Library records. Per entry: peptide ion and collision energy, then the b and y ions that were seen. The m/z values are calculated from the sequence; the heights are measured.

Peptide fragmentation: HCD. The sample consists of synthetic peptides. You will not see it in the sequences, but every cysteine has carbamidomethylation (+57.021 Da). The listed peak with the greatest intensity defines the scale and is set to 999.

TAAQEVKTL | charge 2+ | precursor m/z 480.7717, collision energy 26
132.102 150 y1+
173.092 969 b2+
233.150 270 y2+
244.129 240 b3+
359.211 100 y6++
361.245 300 y3+
364.701 20 b7++
372.188 100 b4+
394.729 290 y7++
415.224 60 b8++
430.248 40 y8++
460.313 220 y4+
501.230 120 b5+
589.356 470 y5+
600.299 140 b6+
717.414 370 y6+
728.394 100 b7+
788.451 999 y7+
829.441 140 b8+
859.488 120 y8+

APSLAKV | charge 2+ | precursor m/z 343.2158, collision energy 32
118.086 340 y1+
169.097 270 b2+
246.181 809 y2+
256.129 110 b3+
307.697 879 y6++
317.218 539 y3+
369.213 360 b4+
430.302 240 y4+
517.334 999 y5+
568.345 40 b6+
614.387 150 y6+

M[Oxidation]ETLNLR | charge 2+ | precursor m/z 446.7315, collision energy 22
175.119 100 y1+
277.085 470 b2+
288.203 120 y2+
308.692 30 y5++
378.133 120 b3+
402.246 260 y3+
491.217 10 b4+
515.330 340 y4+
616.378 999 y5+
718.344 10 b6+
745.420 190 y6+

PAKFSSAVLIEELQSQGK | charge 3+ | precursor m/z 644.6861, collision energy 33
147.113 220 y1+
169.097 90 b2+
204.134 380 y2+
297.192 220 b3+
332.193 190 y3+
345.184 100 b7++
394.719 260 b8++
419.225 859 y4+
444.261 90 b4+
451.261 260 b9++
507.803 50 b10++
516.272 380 y9++
547.283 410 y5+
572.324 40 b11++
618.325 40 b6+
660.367 509 y6+
689.362 360 b7+
701.383 40 y13++
757.417 90 b14++
788.430 749 b8+
789.410 819 y7+
901.514 609 b9+
918.453 999 y8+
1031.537 440 y9+
1144.621 150 y10+

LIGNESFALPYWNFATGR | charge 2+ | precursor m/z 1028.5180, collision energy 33
175.119 30 y1+
227.175 50 b2+
232.140 30 y2+
284.197 10 b3+
333.188 40 y3+
398.240 20 b4+
404.225 40 y4+
527.282 30 b5+
551.294 50 y5+
665.337 70 y6+
832.420 40 b8+
851.416 70 y7+
1014.479 40 y8+
1111.532 999 y9+
1224.616 190 y10+
1295.653 170 y11+
1442.722 90 y12+
1529.754 100 y13+
1658.796 20 y14+
1829.861 30 y16+

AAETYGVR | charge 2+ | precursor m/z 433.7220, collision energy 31
143.081 549 b2+
175.119 270 y1+
247.640 70 y4++
272.124 70 b3+
274.187 50 y2+
331.209 500 y3+
373.172 20 b4+
494.272 589 y4+
595.320 989 y5+
724.362 999 y6+
795.400 210 y7+

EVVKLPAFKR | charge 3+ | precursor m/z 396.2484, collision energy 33
175.119 280 y1+
225.645 40 y3++
229.118 50 b2+
303.214 160 y2+
309.690 330 y5++
366.232 70 y6++
430.279 80 y7++
450.282 390 y3+
479.813 30 y8++
521.319 350 y4+
569.366 20 b5+
618.372 999 y5+
731.456 250 y6+
859.551 30 y7+

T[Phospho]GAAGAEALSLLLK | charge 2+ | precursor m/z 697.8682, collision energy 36
147.113 649 y1+
239.043 509 b2+
260.197 559 y2+
310.080 759 b3+
373.281 330 y3+
486.365 220 y4+
573.397 539 y5+
686.481 280 y6+
757.518 509 y7+
886.561 509 y8+
957.598 260 y9+
1014.619 989 y10+
1085.656 999 y11+
1213.715 150 y13+

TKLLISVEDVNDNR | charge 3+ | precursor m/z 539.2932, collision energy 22
175.119 20 y1+
230.150 90 b2+
259.620 60 y4++
289.162 120 y2+
309.154 110 y5++
328.721 30 b6++
343.234 30 b3+
366.667 80 y6++
378.255 60 b7++
404.189 190 y3+
431.188 230 y7++
442.776 140 b8++
456.318 160 b4+
480.723 100 y8++
500.290 240 b9++
518.232 999 y4+
524.239 160 y9++
549.824 50 b10++
569.402 360 b5+
580.781 100 y10++
606.845 20 b11++
617.300 220 y5+
637.323 10 y11++
656.434 230 b6+
664.359 10 b12++
693.865 20 y12++
732.327 509 y6+
755.503 200 b7+
861.370 360 y7+
884.545 70 b8+
960.438 20 y8+
999.572 200 b9+
1047.470 20 y9+
1098.641 20 b10+

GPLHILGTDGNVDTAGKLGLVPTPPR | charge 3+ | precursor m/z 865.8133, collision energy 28
155.081 100 b2+
175.119 150 y1+
369.224 100 y3+
405.224 400 b4+
518.309 549 b5+
538.280 100 b11++
567.325 999 y5+
631.393 450 b6+
666.393 250 y6+
779.477 100 y7+
836.499 450 y8+
846.476 200 y17++
880.471 150 b18++
904.489 200 b9+
949.583 350 y9+
983.024 599 y20++
1015.057 150 b21++
1039.566 899 y21++
1075.553 200 b11+
1096.108 250 y22++
1134.699 150 y11+
1289.648 150 b13+
1306.784 150 y13+
1421.811 150 y14+
1461.733 150 b15+

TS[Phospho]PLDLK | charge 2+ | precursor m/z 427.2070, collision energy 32
147.113 400 y1+
260.197 999 y2+
269.053 150 b2+
293.184 80 y5++
375.224 170 y3+
488.308 190 y4+
585.361 350 y5+
752.359 10 y6+

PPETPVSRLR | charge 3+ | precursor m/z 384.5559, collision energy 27
175.119 30 y1+
364.232 50 y6++
414.756 170 y7++
425.203 10 b4+
479.277 130 y8++
527.804 999 y9++
727.457 30 y6+
828.505 10 y7+